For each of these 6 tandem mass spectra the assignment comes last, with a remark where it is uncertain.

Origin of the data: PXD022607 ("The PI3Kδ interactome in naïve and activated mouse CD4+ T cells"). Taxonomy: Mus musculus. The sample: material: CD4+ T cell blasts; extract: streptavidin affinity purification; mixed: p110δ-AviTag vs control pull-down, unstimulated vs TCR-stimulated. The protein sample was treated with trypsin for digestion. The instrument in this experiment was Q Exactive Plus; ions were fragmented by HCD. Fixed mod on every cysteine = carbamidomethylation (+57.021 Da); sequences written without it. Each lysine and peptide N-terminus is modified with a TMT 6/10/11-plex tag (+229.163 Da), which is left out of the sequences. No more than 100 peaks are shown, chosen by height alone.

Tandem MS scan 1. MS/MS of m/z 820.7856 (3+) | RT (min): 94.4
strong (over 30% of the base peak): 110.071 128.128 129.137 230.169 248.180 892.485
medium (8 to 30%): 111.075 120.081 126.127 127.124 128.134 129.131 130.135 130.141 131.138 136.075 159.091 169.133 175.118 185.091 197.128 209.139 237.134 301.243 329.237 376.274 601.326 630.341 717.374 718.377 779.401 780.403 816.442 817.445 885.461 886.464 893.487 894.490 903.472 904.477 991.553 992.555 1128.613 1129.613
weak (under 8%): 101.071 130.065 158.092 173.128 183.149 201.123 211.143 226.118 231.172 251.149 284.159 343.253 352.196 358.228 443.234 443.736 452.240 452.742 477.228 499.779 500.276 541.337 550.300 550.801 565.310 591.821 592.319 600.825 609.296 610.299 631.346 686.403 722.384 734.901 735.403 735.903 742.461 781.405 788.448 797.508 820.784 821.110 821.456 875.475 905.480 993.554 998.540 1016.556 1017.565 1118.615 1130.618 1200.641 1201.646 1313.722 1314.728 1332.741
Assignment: VWDSVSLTTLHVIGLGTFER isolated at M+1 - 99%
What each peak is: 110.071 = H immonium, 230.169 = cleaved tag, 128.128 = reporter, 129.137 = reporter, 892.485 = y8+, 893.487 = y8+ isotope, 128.134 = reporter, 131.138 = reporter, 129.131 = reporter, 120.081 = F immonium, 175.118 = y1+, 127.124 = reporter, 130.141 = reporter, 126.127 = reporter, 130.135 = reporter, 992.555 = y9+ isotope, 779.401 = y7+, 903.472 = b6+, 991.553 = y9+, 630.341 = b3+, 209.139 = int(HV-CO), 159.091 = W immonium, 717.374 = b4+, 816.442 = b5+, 1129.613 = y10+ isotope, 780.403 = y7+ isotope, 904.477 = b6+ isotope, 885.461 = b6-H2O+, 237.134 = int(HV), 817.445 = b5+ isotope, 329.237 = b1+, 1128.613 = y10+, 894.490 = y8+ 2nd isotope, 718.377 = b4+ isotope, 886.464 = b6-H2O+ isotope, 111.075 = H immonium isotope, 301.243 = a1+, 251.149 = int(LH), 1201.646 = b9-H2O+ isotope, 735.403 = b11++ isotope, 631.346 = b3+ isotope, 993.554 = y9+ 2nd isotope, 1016.556 = b7+, 1200.641 = b9-H2O+, 173.128 = int(SL-CO), 735.903 = b11++ 2nd isotope, 201.123 = int(SL), 1314.728 = b10-H2O+ isotope, 1017.565 = b7+ isotope, 231.172 = cleaved tag isotope, 158.092 = y1-NH3+, 1130.618 = y10+ 2nd isotope, 1313.722 = b10-H2O+, 781.405 = y7+ 2nd isotope, 609.296 = y5+, 226.118 = y3++, 905.480 = b6+ 2nd isotope, 610.299 = y5+ isotope, 734.901 = b11++, 998.540 = b7-H2O+, 875.475 = a6+, 722.384 = y6+, 788.448 = a5+, 352.196 = int(TLH)

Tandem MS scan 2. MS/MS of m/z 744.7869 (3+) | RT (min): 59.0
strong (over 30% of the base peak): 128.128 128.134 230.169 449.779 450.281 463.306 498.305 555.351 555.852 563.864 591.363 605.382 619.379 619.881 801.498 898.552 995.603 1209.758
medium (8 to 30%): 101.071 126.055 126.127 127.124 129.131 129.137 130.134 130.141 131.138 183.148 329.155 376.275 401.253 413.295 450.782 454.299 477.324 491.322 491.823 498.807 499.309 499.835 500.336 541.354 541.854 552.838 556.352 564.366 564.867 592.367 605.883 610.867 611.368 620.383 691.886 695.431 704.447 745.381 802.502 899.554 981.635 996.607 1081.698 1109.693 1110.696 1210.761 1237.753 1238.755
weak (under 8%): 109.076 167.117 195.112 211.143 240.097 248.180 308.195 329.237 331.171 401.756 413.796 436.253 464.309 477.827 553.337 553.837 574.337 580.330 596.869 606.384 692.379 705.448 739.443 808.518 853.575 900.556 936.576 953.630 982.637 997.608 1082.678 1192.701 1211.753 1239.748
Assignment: unassigned

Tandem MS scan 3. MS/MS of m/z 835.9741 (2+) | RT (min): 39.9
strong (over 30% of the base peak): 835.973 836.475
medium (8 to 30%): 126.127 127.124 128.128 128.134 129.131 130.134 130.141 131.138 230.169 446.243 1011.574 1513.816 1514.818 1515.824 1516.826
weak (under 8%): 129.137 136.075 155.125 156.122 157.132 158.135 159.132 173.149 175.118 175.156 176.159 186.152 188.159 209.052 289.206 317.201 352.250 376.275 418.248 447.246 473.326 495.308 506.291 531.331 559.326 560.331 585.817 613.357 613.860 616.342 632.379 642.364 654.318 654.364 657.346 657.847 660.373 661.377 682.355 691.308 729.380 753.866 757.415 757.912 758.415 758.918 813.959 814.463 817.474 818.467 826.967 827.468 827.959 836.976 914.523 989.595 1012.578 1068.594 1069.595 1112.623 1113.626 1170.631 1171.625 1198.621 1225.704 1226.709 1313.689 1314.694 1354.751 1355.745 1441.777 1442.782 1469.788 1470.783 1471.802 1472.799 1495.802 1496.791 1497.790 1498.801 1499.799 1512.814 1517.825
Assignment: none found

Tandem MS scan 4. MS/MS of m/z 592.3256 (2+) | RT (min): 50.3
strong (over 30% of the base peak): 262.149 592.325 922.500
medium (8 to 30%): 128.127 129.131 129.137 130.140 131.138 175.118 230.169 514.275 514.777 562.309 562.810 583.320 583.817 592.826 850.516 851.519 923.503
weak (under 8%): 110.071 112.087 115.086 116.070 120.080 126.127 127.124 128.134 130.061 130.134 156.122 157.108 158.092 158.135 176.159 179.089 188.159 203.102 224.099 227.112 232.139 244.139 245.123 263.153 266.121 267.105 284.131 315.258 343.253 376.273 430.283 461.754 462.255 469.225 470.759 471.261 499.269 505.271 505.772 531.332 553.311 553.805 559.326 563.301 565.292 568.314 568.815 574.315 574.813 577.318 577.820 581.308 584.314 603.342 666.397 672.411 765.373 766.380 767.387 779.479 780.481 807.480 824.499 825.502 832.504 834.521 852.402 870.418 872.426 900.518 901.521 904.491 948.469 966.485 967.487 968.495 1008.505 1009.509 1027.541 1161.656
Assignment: ISEIIDSR, carrying a sodium ion in place of a proton (+21.982 Da) at an undetermined site - 90%
What each peak is: 262.149 = y2+, 592.325 = p++, 922.500 = b6+, 592.826 = p++ isotope, 129.137 = reporter, 128.127 = reporter, 129.131 = reporter, 130.140 = reporter, 583.320 = p-H2O++, 923.503 = b6+ isotope, 230.169 = cleaved tag, 583.817 = p-H2O++ isotope, 131.138 = reporter, 175.118 = y1+, 263.153 = y2+ isotope, 553.311 = a3+, 245.123 = y2-NH3+, 584.314 = p-H2O++ 2nd isotope, 581.308 = b3+, 158.092 = y1-NH3+, 343.253 = b1+, 128.134 = reporter, 779.479 = a5+, 130.134 = reporter, 244.139 = y2-H2O+, 315.258 = a1+, 126.127 = reporter, 112.087 = R-NH3 immonium, 127.124 = reporter, 157.108 = y1-H2O+, 563.301 = b3-H2O+, 430.283 = b2+, 807.480 = b5+, 780.481 = a5+ isotope, 603.342 = y5+, 904.491 = b6-H2O+

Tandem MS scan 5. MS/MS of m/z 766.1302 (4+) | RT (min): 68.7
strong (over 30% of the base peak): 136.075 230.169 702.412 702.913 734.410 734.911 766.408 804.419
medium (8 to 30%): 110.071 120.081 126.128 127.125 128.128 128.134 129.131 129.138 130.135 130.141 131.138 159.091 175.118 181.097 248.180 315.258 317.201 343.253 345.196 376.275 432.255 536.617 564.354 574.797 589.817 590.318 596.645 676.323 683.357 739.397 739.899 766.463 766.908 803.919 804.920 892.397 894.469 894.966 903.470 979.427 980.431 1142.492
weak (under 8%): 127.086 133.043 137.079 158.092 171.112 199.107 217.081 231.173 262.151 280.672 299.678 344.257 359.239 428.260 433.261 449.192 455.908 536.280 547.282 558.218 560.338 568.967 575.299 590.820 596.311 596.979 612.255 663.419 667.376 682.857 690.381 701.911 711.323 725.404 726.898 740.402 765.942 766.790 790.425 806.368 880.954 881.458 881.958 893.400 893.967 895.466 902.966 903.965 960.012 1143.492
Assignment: LPCSTRPHWLEPTIYSSEEDGLSR isolated at M+2 - 99%
What each peak is: 230.169 = cleaved tag, 136.075 = Y immonium, 804.419 = b11++ isotope, 128.128 = reporter, 432.255 = y4+, 129.138 = reporter, 129.131 = reporter, 343.253 = b1+, 131.138 = reporter, 589.817 = b8++, 130.141 = reporter, 175.118 = y1+, 159.091 = W immonium, 130.135 = reporter, 128.134 = reporter, 126.128 = reporter, 803.919 = b11++, 127.125 = reporter, 536.617 = b11+++ isotope, 739.899 = b10++ isotope, 894.469 = b13-H2O++ isotope, 590.318 = b8++ isotope, 979.427 = y9+, 804.920 = b11++ 2nd isotope, 892.397 = y8+, 903.470 = b13++ isotope, 894.966 = b13-H2O++ 2nd isotope, 315.258 = a1+, 739.397 = b10++, 980.431 = y9+ isotope, 676.323 = y6+, 1142.492 = y10+, 683.357 = b9++ isotope, 110.071 = H immonium, 893.967 = b13-H2O++, 1143.492 = y10+ isotope, 740.402 = b10++ 2nd isotope, 893.400 = y8+ isotope, 536.280 = b11+++, 902.966 = b13++, 547.282 = y5+, 903.965 = b13++ 2nd isotope, 590.820 = b8++ 2nd isotope, 133.043 = C(cam) immonium, 895.466 = b13-H2O++ 3rd isotope, 682.857 = b9++, 344.257 = b1+ isotope, 158.092 = y1-NH3+, 433.261 = y4+ isotope, 137.079 = Y immonium isotope, 262.151 = y2+, 231.173 = cleaved tag isotope

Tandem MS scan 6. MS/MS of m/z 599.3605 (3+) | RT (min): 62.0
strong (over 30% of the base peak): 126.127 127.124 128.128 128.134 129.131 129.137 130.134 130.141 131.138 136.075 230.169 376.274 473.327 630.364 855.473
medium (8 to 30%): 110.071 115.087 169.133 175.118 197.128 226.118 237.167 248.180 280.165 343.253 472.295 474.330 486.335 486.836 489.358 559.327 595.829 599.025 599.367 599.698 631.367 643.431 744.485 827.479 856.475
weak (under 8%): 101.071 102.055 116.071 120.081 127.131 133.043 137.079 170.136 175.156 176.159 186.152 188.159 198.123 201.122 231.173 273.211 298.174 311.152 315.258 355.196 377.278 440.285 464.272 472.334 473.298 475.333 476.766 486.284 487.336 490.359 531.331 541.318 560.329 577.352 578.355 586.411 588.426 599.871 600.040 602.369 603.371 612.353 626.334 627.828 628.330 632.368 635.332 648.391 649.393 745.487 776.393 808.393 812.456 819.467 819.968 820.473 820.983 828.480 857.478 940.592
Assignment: LESAPQPVTGLPK isolated at M+1 - 99%
What each peak is: 473.327 = y2+, 230.169 = cleaved tag, 128.134 = reporter, 630.364 = b4+, 127.124 = reporter, 126.127 = reporter, 128.128 = reporter, 129.137 = reporter, 376.274 = y1+, 131.138 = reporter, 129.131 = reporter, 130.134 = reporter, 855.473 = b6+, 130.141 = reporter, 169.133 = int(PV-CO), 474.330 = y2+ isotope, 226.118 = int(PQ), 631.367 = b4+ isotope, 599.025 = p+++, 559.327 = b3+, 856.475 = b6+ isotope, 744.485 = y5+, 472.295 = b2+, 237.167 = y2++, 197.128 = int(PV), 643.431 = y4+, 827.479 = a6+, 343.253 = b1+, 280.165 = int(PVT-H2O), 602.369 = a4+, 612.353 = b4-H2O+, 231.173 = cleaved tag isotope, 745.487 = y5+ isotope, 377.278 = y1+ isotope, 828.480 = a6+ isotope, 298.174 = int(PVT), 355.196 = int(PVTG), 102.055 = E immonium, 127.131 = reporter, 315.258 = a1+, 560.329 = b3+ isotope, 201.122 = int(VT), 541.318 = b3-H2O+, 857.478 = b6+ 2nd isotope, 475.333 = y2+ 2nd isotope, 101.071 = Q immonium, 632.368 = b4+ 2nd isotope, 940.592 = y7+, 473.298 = b2+ isotope, 170.136 = int(PV-CO) isotope, 531.331 = a3+, 603.371 = a4+ isotope, 586.411 = y3+, 198.123 = int(PQ-CO)